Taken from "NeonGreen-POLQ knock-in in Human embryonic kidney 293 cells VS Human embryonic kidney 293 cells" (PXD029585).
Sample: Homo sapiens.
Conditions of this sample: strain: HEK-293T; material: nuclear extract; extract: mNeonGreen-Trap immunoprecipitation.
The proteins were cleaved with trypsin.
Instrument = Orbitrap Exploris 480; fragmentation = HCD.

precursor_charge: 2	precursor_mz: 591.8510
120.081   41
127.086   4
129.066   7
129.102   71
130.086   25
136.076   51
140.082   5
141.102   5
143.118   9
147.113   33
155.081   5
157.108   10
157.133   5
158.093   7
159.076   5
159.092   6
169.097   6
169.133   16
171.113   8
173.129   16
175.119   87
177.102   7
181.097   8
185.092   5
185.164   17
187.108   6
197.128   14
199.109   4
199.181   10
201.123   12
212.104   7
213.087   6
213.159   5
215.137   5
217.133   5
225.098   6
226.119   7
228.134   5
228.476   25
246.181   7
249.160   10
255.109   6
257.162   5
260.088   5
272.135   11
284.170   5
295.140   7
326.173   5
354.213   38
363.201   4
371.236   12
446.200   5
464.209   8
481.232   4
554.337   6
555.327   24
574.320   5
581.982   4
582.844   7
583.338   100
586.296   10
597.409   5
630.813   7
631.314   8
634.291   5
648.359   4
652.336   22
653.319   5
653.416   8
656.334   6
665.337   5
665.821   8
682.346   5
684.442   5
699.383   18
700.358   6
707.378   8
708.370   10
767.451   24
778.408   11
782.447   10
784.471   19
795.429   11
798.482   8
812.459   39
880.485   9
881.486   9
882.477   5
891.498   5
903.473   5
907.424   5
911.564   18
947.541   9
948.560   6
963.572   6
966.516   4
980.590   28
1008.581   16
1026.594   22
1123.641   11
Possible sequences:
* RDLNSILPVR (99%)
Formula: C51H91N17O15 | Calculated monoisotopic mass: 1181.6881 Da | Share of listed intensity explained: 38% | Cleavages seen: 8 of 9 | Taxon: Homo sapiens | Neutral mass: 1181.687 Da | Residues whose order the peaks leave open: P8-V9
Explained peaks: precursor-NH3++ at 583.338; y1+ at 175.119; b7+ at 812.459; y3-NH3+ at 354.213; a9+ at 980.590; y9+ at 1026.594; a7+ at 784.471; b6+ at 699.383; y8+ at 911.564; b9+ at 1008.581; y3+ at 371.236; b2+ at 272.135; b7-NH3+ at 795.429; b5+ at 586.296; y1-H2O+ at 157.108; y7+ at 798.482; y1-NH3+ at 158.093; precursor-H2O++ at 582.844; b2-NH3+ at 255.109; y5+ at 597.409; y2-NH3+ at 257.162; b6-NH3+ at 682.346; b8-H2O+ at 891.498; y6+ at 684.442